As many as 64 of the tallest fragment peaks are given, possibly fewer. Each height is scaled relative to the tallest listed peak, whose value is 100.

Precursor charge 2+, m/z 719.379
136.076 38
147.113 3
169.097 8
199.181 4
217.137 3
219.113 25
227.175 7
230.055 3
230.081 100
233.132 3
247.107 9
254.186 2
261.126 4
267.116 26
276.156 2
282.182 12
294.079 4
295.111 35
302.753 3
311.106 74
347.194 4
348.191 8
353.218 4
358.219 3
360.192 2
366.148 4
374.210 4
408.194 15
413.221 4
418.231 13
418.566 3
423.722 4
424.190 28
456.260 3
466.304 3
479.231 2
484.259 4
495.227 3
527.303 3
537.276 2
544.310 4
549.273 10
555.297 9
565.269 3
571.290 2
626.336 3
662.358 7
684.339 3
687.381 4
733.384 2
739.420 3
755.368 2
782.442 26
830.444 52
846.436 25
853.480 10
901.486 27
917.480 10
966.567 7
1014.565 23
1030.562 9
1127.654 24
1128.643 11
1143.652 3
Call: YM[Oxidation]ILAPAIMAAEK (99%)
Modifications: oxidation on M2; Elemental formula: C65H108N14O18S2; Intensity explained: 50%; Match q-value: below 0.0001; Species: Drosophila melanogaster; Measured neutral mass: 1436.743 Da; Order not fixed by the main ion series: Y1-M2, P6-A7
Assignments:
136.076,imm. Y
147.113,y1
169.097,internal AP
199.181,internal IL-CO
227.175,internal IL
233.132,internal M[Oxidation]I-CO
247.107,b2-CH4SO
261.126,internal M[Oxidation]I
276.156,y2
282.182,internal LAP
311.106,b2
347.194,y3
353.218,internal LAPA
360.192,b3-CH4SO
374.210,internal M[Oxidation]IL
413.221,internal PAIM
418.231,y4
424.190,b3
484.259,internal PAIMA
537.276,b4
549.273,y5
555.297,internal PAIMAA
662.358,y6
687.381,prec-CH4SO^2
830.444,y8
901.486,y9
1014.565,y10
1127.654,y11

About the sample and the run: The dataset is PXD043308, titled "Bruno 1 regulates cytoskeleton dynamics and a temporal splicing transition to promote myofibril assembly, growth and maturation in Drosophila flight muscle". Sample species: Drosophila melanogaster. Sample details: material: flight muscle. Digestion was done with trypsin. Fragment spectra were generated by HCD and measured on Q Exactive HF.